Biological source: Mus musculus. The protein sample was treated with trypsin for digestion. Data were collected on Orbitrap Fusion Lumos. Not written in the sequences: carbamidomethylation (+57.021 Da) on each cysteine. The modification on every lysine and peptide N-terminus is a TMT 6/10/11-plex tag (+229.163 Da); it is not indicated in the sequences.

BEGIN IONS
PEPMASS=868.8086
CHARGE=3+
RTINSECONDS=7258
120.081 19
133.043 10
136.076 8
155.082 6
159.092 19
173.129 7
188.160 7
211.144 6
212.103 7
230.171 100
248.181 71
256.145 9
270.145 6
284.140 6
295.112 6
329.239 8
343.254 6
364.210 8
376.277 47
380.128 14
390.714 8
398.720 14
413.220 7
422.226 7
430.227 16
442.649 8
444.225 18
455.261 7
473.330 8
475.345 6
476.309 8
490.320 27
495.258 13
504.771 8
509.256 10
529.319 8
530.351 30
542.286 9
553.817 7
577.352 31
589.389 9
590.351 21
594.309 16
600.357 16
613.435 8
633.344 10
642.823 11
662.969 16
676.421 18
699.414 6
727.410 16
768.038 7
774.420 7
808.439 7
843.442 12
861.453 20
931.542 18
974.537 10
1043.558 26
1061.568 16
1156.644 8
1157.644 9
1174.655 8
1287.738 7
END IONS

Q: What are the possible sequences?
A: {"VFNHCLTGSGVIDWLVSNK": "very high, 99%"}

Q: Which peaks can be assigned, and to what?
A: immonium F (120.081); immonium C(cam) (133.043); immonium W (159.092); intact tag (230.171); b1 (329.239); b4^2+ (364.210); y1 (376.277); b5^2+ (444.225); b2 (476.309); y2 (490.320); b7-H2O^2+ (542.286); y3 (577.352); b3 (590.351); b10-H2O^2+ (642.823); y4 (676.421); a4 (699.414); b4 (727.410)

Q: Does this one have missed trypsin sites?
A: None were missed.

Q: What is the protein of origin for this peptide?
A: Pleckstrin (Plek, Q9JHK5), residues 151 to 169.